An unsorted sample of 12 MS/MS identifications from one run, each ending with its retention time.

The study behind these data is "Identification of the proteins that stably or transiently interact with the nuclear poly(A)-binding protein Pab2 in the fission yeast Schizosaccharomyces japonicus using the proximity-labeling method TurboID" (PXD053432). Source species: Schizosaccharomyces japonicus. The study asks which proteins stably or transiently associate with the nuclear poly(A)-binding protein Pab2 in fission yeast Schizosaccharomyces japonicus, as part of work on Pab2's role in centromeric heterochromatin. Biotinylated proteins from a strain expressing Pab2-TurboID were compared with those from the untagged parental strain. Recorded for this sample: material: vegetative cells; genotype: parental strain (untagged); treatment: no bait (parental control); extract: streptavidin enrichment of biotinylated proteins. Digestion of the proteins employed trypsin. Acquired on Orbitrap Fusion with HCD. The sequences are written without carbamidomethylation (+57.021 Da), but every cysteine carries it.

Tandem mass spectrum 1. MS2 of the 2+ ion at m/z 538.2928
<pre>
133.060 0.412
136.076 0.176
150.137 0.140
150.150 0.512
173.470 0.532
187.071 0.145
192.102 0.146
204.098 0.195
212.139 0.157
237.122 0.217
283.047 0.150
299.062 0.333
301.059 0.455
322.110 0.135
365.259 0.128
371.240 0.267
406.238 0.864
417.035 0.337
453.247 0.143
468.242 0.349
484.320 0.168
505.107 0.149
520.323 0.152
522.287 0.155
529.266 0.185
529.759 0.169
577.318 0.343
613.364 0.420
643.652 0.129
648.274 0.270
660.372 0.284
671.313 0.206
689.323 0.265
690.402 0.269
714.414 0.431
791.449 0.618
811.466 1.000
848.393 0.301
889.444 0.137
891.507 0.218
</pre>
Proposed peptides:
#1 YTPTEIPVR (prob. 0.99)
What each peak is: 371.240 = y3, 484.320 = y4, 613.364 = y5, 714.414 = y6, 811.466 = y7, 406.238 = y7^2+, 237.122 = a2, 136.076 = Y immonium
tR = 30.4 min

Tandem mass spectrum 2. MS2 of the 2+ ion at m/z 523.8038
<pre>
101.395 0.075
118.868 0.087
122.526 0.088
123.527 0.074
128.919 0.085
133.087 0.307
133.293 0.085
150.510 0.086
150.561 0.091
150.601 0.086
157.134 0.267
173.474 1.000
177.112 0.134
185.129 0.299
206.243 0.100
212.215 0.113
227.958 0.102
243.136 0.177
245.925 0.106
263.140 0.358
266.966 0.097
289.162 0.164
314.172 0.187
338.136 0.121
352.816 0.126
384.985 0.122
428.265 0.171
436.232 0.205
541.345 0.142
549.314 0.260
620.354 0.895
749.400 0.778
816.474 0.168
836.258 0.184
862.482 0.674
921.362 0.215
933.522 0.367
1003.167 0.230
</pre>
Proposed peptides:
#1 LALEALFNR (prob. 0.99)
What each peak is: 289.162 = y2, 436.232 = y3, 549.314 = y4, 620.354 = y5, 749.400 = y6, 862.482 = y7, 933.522 = y8, 185.129 = b2, 157.134 = a2, 243.136 = LE internal, 314.172 = ALE internal
tR = 53.3 min

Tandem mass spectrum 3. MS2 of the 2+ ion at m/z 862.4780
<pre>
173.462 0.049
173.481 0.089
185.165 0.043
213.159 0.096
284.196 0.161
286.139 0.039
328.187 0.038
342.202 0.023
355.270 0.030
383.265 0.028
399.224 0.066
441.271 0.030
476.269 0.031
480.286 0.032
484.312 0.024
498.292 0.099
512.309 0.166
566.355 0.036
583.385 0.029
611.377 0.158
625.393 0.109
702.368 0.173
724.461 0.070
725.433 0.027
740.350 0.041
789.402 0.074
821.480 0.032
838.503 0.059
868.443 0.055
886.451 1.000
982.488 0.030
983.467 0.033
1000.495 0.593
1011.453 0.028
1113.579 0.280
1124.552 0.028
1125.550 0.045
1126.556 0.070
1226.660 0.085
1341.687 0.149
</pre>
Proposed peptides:
#1 VLAVDLLNPSPESELK (prob. 0.99)
What each peak is: 476.269 = y4, 702.368 = y6, 789.402 = y7, 886.451 = y8, 1000.495 = y9, 1113.579 = y10, 1226.660 = y11, 1341.687 = y12, 213.159 = b2, 284.196 = b3, 383.265 = b4, 498.292 = b5, 611.377 = b6, 724.461 = b7, 838.503 = b8, 868.443 = y8-H2O, 982.488 = y9-H2O, 983.467 = y9-NH3, 480.286 = b5-H2O, 821.480 = b8-NH3, 185.165 = a2, 355.270 = a4, 583.385 = a6, 286.139 = AVD internal, 328.187 = VDL internal, 342.202 = DLL internal, 399.224 = LAVD internal, 441.271 = VDLL internal
tR = 51.8 min

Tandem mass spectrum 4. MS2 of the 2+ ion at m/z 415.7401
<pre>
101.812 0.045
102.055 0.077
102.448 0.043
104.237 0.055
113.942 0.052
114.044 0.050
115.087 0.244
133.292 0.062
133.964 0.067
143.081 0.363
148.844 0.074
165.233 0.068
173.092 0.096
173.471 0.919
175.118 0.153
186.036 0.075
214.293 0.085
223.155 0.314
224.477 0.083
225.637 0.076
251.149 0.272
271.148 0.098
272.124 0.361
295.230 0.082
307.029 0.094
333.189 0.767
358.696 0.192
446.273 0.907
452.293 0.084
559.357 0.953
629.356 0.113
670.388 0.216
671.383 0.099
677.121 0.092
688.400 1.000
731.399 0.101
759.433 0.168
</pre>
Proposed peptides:
#1 AAELIGTR (prob. 0.99)
What each peak is: 175.118 = y1, 333.189 = y3, 446.273 = y4, 559.357 = y5, 688.400 = y6, 759.433 = y7, 143.081 = b2, 272.124 = b3, 670.388 = y6-H2O, 115.087 = a2, 102.055 = E immonium
tR = 21.5 min

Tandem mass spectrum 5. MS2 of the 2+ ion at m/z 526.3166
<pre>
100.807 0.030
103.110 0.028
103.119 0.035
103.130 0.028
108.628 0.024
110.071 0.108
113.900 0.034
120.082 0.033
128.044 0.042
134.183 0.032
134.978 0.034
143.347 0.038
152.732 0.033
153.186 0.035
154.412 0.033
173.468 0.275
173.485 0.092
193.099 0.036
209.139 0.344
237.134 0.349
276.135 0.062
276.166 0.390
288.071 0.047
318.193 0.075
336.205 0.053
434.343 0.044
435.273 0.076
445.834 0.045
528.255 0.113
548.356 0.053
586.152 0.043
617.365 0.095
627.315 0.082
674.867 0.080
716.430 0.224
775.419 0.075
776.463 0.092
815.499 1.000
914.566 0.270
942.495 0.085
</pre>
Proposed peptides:
#1 HVVVLLDTR (prob. 0.99)
What each peak is: 276.166 = y2, 617.365 = y5, 716.430 = y6, 815.499 = y7, 914.566 = y8, 237.134 = b2, 336.205 = b3, 435.273 = b4, 548.356 = b5, 776.463 = b7, 318.193 = b3-H2O, 209.139 = a2, 110.071 = H immonium
tR = 31.0 min

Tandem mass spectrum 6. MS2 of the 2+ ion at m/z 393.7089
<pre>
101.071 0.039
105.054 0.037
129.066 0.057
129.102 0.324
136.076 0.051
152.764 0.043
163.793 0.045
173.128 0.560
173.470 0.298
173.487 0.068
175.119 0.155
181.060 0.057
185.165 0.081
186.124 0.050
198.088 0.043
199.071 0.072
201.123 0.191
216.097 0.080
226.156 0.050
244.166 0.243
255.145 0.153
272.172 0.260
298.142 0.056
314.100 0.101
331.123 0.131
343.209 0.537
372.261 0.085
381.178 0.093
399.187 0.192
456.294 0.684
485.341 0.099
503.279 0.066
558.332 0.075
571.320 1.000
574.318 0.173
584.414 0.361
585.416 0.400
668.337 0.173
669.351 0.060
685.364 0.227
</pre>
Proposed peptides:
#1 TNDLAPR (prob. 0.99)
What each peak is: 175.119 = y1, 272.172 = y2, 343.209 = y3, 456.294 = y4, 571.320 = y5, 685.364 = y6, 216.097 = b2, 331.123 = b3, 255.145 = y2-NH3, 668.337 = y6-NH3, 198.088 = b2-H2O, 199.071 = b2-NH3, 314.100 = b3-NH3
tR = 13.7 min

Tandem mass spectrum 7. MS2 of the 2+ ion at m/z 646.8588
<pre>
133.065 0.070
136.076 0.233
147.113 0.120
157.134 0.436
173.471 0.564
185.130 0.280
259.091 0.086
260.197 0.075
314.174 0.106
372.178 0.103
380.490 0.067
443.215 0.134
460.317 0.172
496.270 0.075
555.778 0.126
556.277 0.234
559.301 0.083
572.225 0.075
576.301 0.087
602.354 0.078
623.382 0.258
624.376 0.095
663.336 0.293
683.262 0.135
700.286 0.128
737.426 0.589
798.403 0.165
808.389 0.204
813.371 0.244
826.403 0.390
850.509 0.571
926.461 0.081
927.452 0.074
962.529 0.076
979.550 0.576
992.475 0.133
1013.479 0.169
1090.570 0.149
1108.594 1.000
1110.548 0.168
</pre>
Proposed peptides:
#1 ALEELNYSLIK (prob. 0.99)
What each peak is: 147.113 = y1, 260.197 = y2, 460.317 = y4, 623.382 = y5, 737.426 = y6, 850.509 = y7, 979.550 = y8, 1108.594 = y9, 185.130 = b2, 314.174 = b3, 443.215 = b4, 962.529 = y8-NH3, 1090.570 = y9-H2O, 157.134 = a2, 372.178 = LEE internal, 136.076 = Y immonium
tR = 45.5 min

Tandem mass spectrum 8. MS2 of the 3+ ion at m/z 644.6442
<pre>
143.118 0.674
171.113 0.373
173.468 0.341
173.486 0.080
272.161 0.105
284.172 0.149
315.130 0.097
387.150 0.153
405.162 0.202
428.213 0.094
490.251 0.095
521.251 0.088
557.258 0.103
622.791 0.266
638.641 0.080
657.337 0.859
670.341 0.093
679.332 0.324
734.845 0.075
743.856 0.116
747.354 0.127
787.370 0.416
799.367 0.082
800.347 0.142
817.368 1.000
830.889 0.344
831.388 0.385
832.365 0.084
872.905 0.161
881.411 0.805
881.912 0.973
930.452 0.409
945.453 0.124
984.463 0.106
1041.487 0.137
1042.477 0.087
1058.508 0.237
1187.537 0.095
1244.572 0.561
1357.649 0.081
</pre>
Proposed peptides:
#1 AVTSSEIGEQICPFEHK (prob. 0.99)
What each peak is: 284.172 = y2, 657.337 = y5, 817.368 = y6, 930.452 = y7, 1058.508 = y8, 1244.572 = y10, 622.791 = y10^2+, 1357.649 = y11, 679.332 = y11^2+, 743.856 = y12^2+, 787.370 = y13^2+, 830.889 = y14^2+, 881.411 = y15^2+, 171.113 = b2, 272.161 = b3, 800.347 = y6-NH3, 1041.487 = y8-NH3, 521.251 = y8-NH3^2+, 734.845 = y12-H2O^2+, 872.905 = y15-NH3^2+, 428.213 = b5-H2O, 557.258 = b6-H2O, 670.341 = b7-H2O, 984.463 = b10-H2O, 143.118 = a2, 638.641 = precursor-H2O^3+, 315.130 = GEQ internal, 405.162 = CPF internal, 831.388 = y14^2+ iso1, 881.912 = y15^2+ iso1
tR = 38.9 min

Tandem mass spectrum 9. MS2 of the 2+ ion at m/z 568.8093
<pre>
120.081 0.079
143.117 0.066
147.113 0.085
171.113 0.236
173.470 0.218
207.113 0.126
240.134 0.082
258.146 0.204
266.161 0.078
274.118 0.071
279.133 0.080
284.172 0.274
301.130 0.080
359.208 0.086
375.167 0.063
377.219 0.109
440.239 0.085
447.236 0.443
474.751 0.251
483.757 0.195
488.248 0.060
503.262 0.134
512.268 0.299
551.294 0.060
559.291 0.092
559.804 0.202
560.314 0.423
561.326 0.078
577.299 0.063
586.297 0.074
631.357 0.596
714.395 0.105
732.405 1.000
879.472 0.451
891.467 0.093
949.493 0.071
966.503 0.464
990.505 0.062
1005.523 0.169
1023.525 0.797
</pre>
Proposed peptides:
#1 LGSFTAIYHK (prob. 0.99)
What each peak is: 147.113 = y1, 284.172 = y2, 447.236 = y3, 560.314 = y4, 631.357 = y5, 732.405 = y6, 879.472 = y7, 440.239 = y7^2+, 966.503 = y8, 483.757 = y8^2+, 1023.525 = y9, 512.268 = y9^2+, 171.113 = b2, 258.146 = b3, 577.299 = b6, 990.505 = b9, 266.161 = y2-H2O, 714.395 = y6-H2O, 474.751 = y8-H2O^2+, 1005.523 = y9-H2O, 503.262 = y9-H2O^2+, 240.134 = b3-H2O, 488.248 = b5-H2O, 559.291 = b6-H2O, 143.117 = a2, 559.804 = precursor-H2O^2+, 301.130 = YH internal, 120.081 = F immonium
tR = 33.2 min

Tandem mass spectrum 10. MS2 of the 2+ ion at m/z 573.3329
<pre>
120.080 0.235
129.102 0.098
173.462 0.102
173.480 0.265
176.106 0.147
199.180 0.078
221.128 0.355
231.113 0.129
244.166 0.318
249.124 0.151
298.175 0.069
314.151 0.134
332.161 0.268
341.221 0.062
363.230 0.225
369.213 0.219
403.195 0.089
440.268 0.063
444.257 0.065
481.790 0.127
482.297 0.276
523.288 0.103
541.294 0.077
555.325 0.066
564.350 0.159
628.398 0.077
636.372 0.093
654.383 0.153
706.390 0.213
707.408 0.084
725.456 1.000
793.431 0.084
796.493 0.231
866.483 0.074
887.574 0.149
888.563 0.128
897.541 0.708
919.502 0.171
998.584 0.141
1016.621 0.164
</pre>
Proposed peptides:
#1 FTTAPSLAIPK (prob. 0.99)
What each peak is: 244.166 = y2, 628.398 = y6, 725.456 = y7, 363.230 = y7^2+, 796.493 = y8, 897.541 = y9, 998.584 = y10, 249.124 = b2, 129.102 = y1-H2O, 440.268 = y9-H2O^2+, 231.113 = b2-H2O, 332.161 = b3-H2O, 403.195 = b4-H2O, 221.128 = a2, 298.175 = PSL internal, 369.213 = APSL internal, 482.297 = PSLAI internal, 120.080 = F immonium
tR = 39.2 min

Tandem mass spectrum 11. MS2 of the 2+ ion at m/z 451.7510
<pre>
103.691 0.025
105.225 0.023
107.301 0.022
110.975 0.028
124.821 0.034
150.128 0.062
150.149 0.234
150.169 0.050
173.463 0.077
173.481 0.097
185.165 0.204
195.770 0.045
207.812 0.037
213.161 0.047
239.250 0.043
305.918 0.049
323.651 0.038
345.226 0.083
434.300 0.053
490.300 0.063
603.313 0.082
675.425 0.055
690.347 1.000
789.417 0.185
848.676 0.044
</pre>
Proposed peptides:
#1 IVSEEGLR (prob. 0.98)
What each peak is: 345.226 = y3, 603.313 = y5, 690.347 = y6, 789.417 = y7, 213.161 = b2, 185.165 = a2
tR = 21.0 min

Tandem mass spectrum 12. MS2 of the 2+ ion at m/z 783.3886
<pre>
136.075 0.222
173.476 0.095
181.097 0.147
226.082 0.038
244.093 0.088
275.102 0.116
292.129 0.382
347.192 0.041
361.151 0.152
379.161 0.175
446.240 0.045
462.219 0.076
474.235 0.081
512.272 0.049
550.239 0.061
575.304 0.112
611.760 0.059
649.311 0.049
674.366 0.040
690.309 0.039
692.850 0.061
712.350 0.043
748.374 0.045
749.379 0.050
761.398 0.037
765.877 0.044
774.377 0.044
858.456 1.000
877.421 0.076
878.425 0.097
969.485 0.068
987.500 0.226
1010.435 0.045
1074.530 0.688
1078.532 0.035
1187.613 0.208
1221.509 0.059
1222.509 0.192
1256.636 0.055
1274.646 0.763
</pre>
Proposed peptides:
#1 YQSLSEPSVLDAEK (prob. 0.99)
What each peak is: 347.192 = y3, 462.219 = y4, 575.304 = y5, 674.366 = y6, 761.398 = y7, 858.456 = y8, 987.500 = y9, 1074.530 = y10, 1187.613 = y11, 1274.646 = y12, 292.129 = b2, 379.161 = b3, 969.485 = y9-H2O, 1256.636 = y12-H2O, 692.850 = y13-H2O^2+, 275.102 = b2-NH3, 361.151 = b3-H2O, 474.235 = b4-H2O, 690.309 = b6-H2O, 774.377 = precursor-H2O^2+, 512.272 = PSVLD internal, 136.075 = Y immonium
tR = 36.9 min